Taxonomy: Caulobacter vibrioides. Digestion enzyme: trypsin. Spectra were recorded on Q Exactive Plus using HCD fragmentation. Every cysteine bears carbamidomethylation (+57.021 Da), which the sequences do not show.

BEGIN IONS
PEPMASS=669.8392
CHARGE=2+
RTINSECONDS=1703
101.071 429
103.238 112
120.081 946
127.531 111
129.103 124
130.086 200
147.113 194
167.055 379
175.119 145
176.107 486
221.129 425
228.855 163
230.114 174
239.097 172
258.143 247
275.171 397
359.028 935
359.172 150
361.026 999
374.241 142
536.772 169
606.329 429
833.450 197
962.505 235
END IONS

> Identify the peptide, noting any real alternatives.
FTQENLTMVQK
Est. probability: 99%

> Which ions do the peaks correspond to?
101.071: Imm-Q, 120.081: Imm-F, 129.103: y1-H2O+, 130.086: y1-NH3+, 147.113: y1+, 221.129: a2+, 230.114: internal TQ, 258.143: y2-NH3+, 275.171: y2+, 359.172: b3-H2O+, 374.241: y3+, 536.772: y9-H2O++, 606.329: y5+, 833.450: y7+, 962.505: y8+